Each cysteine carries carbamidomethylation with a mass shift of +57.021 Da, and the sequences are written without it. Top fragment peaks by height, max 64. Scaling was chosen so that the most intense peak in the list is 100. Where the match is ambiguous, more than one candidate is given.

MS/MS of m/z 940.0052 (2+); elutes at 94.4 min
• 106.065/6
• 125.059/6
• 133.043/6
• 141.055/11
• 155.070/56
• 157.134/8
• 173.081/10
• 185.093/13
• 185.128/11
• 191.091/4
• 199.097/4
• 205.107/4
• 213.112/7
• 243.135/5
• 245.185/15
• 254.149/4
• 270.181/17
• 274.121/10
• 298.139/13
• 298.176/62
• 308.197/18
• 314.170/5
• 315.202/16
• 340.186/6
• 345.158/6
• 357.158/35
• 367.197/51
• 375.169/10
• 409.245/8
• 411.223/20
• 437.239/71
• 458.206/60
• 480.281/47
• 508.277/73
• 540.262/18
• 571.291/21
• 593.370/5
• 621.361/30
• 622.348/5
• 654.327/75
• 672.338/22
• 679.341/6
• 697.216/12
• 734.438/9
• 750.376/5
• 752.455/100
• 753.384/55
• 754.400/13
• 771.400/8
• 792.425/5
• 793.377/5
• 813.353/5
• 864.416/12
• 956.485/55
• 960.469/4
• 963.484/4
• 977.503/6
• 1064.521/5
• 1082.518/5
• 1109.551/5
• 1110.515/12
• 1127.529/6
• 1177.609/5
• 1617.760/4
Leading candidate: (+42.01)-AALCLTVNAGNPPLEALL
Probability correct: 0.99
Competing matches: none close
Cleavages seen: 9 of 17
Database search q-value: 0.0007
Protein's organism: Mus musculus
Measured neutral mass: 1877.996 Da
Order taken from the database: A1-A2, N8-A9, G10-N11, P12-A16
Ions assigned:
752.455	y7
654.327	b6-H2O
508.277	int(PPLEA)
437.239	int(PPLE)
298.176	b3
458.206	b4
956.485	b9
357.158	int(CLT-H2O)
621.361	int(PPLEAL)
672.338	b6
571.291	b5
411.223	int(PLEA)
308.197	int(PPL)
270.181	a3
245.185	y2
185.093	b2
1110.515	b11-NH3
185.128	int(AL)
375.169	int(CLT)
274.121	int(LC)
734.438	y7-H2O
157.134	int(AL-CO)
771.400	b7
345.158	int(ALC)
133.043	imm C(cam)
340.186	int(PLE)
314.170	int(LEA)
243.135	int(LE)
1109.551	b11-H2O

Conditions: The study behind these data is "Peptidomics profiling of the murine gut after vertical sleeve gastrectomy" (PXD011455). Sampled organism(s): Mus musculus. Experimental condition: extract: 80% acetonitrile supernatant, HLB solid phase extraction, reduced and alkylated peptides. No protease was used to prepare these peptides. Data were collected on Q Exactive.